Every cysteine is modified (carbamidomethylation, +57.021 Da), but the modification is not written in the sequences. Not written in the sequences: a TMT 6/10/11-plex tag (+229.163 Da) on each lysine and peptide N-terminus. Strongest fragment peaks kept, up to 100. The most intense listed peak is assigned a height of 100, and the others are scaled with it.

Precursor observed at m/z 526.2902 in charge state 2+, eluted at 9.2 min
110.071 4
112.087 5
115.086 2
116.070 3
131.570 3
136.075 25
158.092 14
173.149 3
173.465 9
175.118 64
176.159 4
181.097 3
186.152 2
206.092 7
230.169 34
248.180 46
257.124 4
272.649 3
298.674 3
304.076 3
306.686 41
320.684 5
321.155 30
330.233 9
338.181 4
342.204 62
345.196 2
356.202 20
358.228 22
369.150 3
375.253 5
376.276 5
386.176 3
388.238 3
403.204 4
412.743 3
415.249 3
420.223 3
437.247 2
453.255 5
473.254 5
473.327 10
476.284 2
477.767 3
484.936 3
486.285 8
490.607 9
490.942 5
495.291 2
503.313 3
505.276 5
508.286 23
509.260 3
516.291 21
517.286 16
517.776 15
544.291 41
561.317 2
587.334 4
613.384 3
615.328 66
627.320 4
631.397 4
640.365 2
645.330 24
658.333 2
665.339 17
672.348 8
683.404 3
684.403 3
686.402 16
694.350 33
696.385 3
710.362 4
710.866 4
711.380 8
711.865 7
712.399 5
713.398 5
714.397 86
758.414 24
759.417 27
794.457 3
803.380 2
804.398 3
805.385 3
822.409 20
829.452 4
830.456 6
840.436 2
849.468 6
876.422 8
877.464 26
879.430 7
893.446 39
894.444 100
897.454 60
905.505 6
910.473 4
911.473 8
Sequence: QGEAVYR
Match probability: 99%
Other candidates: nothing close
PTMs: only the fixed ones | Formula: C43[13C]4H75N12[15N]O14 | Matched intensity: 43% | Bonds covered: 6 of 6 | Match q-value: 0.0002 | From protein: BSD domain-containing protein (CTHT_0041350, G0SA84) | Neutral mass: 1050.566 Da
Annotation: {"y1": 175.12, "y2": 338.18, "y3": 437.25, "y4": 508.29, "y6": 694.35, "b1": 358.23, "b2": 415.25, "b3": 544.29, "b4": 615.33, "b5": 714.40, "b6": 877.46, "y1-NH3": 158.09, "y2-NH3": 321.16, "y3-NH3": 420.22, "b5-H2O": 696.39, "a1": 330.23, "a3": 516.29, "a4": 587.33, "a5": 686.40, "a6": 849.47, "precursor-H2O^2": 517.29, "precursor-NH3^2": 517.78, "Imm-R-NH3": 112.09, "Imm-Y": 136.08, "whole tag": 230.17}

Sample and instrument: Sample from Thermochaetoides thermophila. Experimental condition: strain: CGMCC 3.17990; material: mycelium; medium: CCM medium; time: 3 days growth; temperature: 30, 50 and 55 °C mixed in one TMT set; fraction: 9. enzyme=trypsin. Instrument = Q Exactive Plus; fragmentation = HCD.